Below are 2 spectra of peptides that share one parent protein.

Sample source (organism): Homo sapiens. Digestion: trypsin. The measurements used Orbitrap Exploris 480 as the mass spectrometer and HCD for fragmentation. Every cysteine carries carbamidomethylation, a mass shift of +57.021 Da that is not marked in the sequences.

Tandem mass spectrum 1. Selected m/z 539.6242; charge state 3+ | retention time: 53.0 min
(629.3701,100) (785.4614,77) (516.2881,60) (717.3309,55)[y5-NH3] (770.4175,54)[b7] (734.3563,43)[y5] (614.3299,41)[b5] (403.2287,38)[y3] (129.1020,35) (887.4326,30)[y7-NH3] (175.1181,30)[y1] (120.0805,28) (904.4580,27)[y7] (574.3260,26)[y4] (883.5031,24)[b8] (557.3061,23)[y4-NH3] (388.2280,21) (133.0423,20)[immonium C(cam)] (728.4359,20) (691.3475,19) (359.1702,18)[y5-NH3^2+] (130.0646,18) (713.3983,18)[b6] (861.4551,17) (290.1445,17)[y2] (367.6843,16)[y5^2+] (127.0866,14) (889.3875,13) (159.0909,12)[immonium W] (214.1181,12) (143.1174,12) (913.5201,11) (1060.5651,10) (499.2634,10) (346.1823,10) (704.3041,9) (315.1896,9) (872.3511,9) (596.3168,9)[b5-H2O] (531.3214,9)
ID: KLGEWVGLCK(+43.01)IDR
Estimated probability: 90%

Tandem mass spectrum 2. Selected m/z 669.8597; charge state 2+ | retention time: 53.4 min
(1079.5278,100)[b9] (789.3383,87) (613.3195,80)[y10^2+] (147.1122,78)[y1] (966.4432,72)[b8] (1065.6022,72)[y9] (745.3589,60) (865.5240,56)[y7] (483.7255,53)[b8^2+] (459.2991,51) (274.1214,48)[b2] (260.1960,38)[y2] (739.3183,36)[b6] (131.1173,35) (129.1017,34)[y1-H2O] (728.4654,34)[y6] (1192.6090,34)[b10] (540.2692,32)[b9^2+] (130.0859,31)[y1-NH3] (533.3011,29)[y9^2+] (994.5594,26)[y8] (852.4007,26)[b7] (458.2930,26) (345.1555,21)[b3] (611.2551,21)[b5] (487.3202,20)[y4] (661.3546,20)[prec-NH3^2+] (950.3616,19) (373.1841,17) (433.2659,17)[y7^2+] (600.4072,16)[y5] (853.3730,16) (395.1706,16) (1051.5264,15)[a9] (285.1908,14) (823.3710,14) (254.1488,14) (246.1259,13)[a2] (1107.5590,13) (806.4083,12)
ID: LCAEHQINLIK
Estimated probability: 99%

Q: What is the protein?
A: Small ribosomal subunit protein eS12 (RPS12, P25398).

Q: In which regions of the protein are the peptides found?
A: LCAEHQINLIK (68-78), KLGEWVGLCKIDR (84-96).

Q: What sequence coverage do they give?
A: Coverage 18% (24/132 residues).